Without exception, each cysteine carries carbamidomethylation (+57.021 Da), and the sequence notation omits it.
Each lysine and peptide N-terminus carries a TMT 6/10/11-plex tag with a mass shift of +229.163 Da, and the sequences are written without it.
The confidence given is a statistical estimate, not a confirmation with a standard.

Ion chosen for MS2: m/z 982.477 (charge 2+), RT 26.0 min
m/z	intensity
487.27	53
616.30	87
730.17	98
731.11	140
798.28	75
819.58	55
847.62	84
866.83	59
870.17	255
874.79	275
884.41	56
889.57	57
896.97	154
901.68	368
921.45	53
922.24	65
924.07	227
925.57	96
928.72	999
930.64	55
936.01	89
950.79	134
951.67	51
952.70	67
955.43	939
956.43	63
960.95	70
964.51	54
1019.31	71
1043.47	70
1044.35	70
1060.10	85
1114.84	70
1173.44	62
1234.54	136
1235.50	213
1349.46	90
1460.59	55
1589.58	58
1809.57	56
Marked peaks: 921.45 y6, 1234.54 y9, 616.30 b3, 730.17 b4, 1043.47 b7, 1460.59 y11-NH3, 1589.58 y12-NH3
Leading candidate: QEENPSEETGEEK (90%)
Modifications: only the fixed ones
Formula: C75[13C]8H132N18[15N]2O34
Matched intensity: 10%
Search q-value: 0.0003
Neutral mass: 1962.939 Da
Order not shown by the fragments: Q1-E3, P5-E7, E8-K13

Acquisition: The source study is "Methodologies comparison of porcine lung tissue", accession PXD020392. The sample analysed here came from Sus scrofa domesticus. Sample details: material: lung tissue; tmt mix: control and hydrogen sulfide inhalation lung samples; fraction: fraction 4. Peptides were generated by digestion with trypsin. Precursors were fragmented using CID; instrument: Orbitrap Fusion Lumos. Fragment tolerance: 0.5 m/z.